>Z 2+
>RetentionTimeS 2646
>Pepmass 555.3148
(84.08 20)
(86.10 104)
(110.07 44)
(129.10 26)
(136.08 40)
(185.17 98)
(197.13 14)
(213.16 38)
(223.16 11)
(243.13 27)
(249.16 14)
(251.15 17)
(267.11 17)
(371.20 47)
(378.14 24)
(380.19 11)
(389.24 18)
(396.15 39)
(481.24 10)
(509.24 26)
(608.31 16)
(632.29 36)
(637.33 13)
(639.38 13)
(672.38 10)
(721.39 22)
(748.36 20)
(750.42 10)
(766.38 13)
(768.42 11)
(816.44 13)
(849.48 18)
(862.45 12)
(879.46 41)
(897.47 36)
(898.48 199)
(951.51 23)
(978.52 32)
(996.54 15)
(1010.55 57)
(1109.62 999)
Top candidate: VLEEHLKEI [99%]
PTMs: none
Chemical formula: C50H84N12O16
Share of listed intensity explained: 76%
Observed mass: 1108.615 Da
Order not fixed by the main ion series: none
Fragment assignments: K-NH3 immonium = 84.08 | L/I immonium = 86.10 | H immonium = 110.07 | a2 = 185.17 | b2 = 213.16 | y2-H2O = 243.13 | EEH-H2O internal = 378.14 | EHL internal = 380.19 | y3 = 389.24 | EEH internal = 396.15 | LEEH internal = 509.24 | b5 = 608.31 | y5 = 639.38 | b6 = 721.39 | y6-H2O = 750.42 | y6 = 768.42 | b7 = 849.48 | y7-H2O = 879.46 | y7 = 897.47 | b8 = 978.52 | y8 = 1010.55 | p = 1109.62

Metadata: This sample is of Homo sapiens origin. Sample conditions: run type: fraction series; strain: SK-N-MC expressing HLA-A*02:01; material: cells; health: Ewing sarcoma; treatment: untreated; extract: HLA class I peptides (bb7.2 immunoprecipitation); fraction: 8. Measurement was carried out with no protease digestion. The peptides were measured on Orbitrap Fusion.